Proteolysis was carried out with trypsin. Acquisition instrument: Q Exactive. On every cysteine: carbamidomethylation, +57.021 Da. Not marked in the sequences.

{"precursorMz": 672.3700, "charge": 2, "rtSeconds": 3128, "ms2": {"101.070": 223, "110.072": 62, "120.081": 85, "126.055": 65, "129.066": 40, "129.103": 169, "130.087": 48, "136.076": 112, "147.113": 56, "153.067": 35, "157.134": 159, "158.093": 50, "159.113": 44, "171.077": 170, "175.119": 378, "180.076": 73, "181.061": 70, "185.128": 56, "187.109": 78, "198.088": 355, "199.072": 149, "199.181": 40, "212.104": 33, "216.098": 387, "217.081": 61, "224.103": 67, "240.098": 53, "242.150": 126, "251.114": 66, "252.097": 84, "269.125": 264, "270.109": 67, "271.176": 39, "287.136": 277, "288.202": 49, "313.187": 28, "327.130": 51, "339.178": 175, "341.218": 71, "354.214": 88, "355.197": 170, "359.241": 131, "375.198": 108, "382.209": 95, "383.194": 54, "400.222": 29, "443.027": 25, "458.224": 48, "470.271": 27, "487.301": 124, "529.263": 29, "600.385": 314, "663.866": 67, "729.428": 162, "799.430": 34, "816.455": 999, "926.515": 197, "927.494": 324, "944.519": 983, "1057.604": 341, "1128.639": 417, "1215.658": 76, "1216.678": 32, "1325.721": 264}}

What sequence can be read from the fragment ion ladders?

The 2+ precursor ion, m/z 672.3700, has neutral mass 1342.725 Da.

y series read C-terminus first; origin at water plus a proton (19.018):
y1 175.119: +156.101 = R
y2 288.202: +113.083 = L/I
y3 359.241: +71.039 = A
y4 487.301: +128.060 = Q
y5 600.385: +113.084 = L/I
y6 729.428: +129.043 = E
y7 816.455: +87.027 = S
y8 944.519: +128.064 = Q
y9 1057.604: +113.085 = L/I
y10 1128.639: +71.035 = A
From the last y ion to the whole peptide (MH+): 215.09 = a gap consistent with N + T, or Q + S

b series, N-terminal residue first, counted from a proton (1.007):
b2 216.098: +215.091 = a gap consistent with N + T, or Q + S
b3 287.136: +71.038 = A
b4 400.222: +113.086 = L/I

Result: [215.091 Da]ALQSELQALR, incomplete where a mass is shown. Leu and Ile weigh the same, so both are written L.

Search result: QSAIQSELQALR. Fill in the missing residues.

The gap of 215.091 is QS, calculated 215.091.
Calculated mass 1342.720 Da; observed 1342.725 Da.

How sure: very strong
Peak annotations: 101.070 = a1, 157.134 = internal AI-CO, 158.093 = y1-NH3, 175.119 = y1, 185.128 = internal AI, 198.088 = b2-H2O, 199.072 = b2-NH3, 216.098 = b2, 217.081 = internal SE, 242.150 = internal IQ, 269.125 = b3-H2O, 270.109 = b3-NH3, 271.176 = y2-NH3, 287.136 = b3, 288.202 = y2, 313.187 = internal AIQ, 359.241 = y3, 382.209 = b4-H2O, 383.194 = b4-NH3, 400.222 = b4, 458.224 = internal IQSE, 470.271 = y4-NH3, 487.301 = y4, 600.385 = y5, 729.428 = y6, 799.430 = y7-NH3, 816.455 = y7, 926.515 = y8-H2O, 927.494 = y8-NH3, 944.519 = y8, 1057.604 = y9, 1128.639 = y10